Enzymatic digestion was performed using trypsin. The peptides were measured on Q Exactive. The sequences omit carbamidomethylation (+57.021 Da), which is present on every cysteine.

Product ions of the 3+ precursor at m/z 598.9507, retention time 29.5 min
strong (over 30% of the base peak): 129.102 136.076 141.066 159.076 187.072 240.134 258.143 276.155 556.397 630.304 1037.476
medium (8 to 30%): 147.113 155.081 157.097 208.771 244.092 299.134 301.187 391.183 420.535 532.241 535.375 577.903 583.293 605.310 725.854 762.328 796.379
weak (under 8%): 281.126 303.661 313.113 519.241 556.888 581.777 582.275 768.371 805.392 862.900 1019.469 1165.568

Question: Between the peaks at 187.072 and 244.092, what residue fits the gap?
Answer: Measured gap 57.020 versus residue mass 57.021: a match to glycine (G).

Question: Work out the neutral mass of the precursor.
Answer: Multiplying (m/z − 1.00728) by 3 gives a neutral mass of 1793.830 Da.

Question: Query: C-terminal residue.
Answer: Lysine, i.e. K.

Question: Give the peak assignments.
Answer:
- y1 +K, 147.113
- y2 +E, 276.155
- y3 +D, 391.183
- y5 +TL, 605.310
- y6 +Y, 768.371
- y9 +PGD, 1037.476
- y9²⁺, 519.241
- y10 +K, 1165.568
- y10²⁺, 583.293
- y13²⁺ +GVE, 725.854
- b2 +AD, 187.072
- b3 +G, 244.092
- y1-H2O, 129.102
- y2-H2O, 258.143
- y9-H2O, 1019.469
- y15-NH3²⁺, 796.379
- a2, 159.076
- internal PG, 155.081
- internal GV, 157.097
- imm(Y), 136.076

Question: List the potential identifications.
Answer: ADGTGVEKPGDYTLDEK
Certainty: high
Also possible: none

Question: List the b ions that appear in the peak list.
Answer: b2 and b3.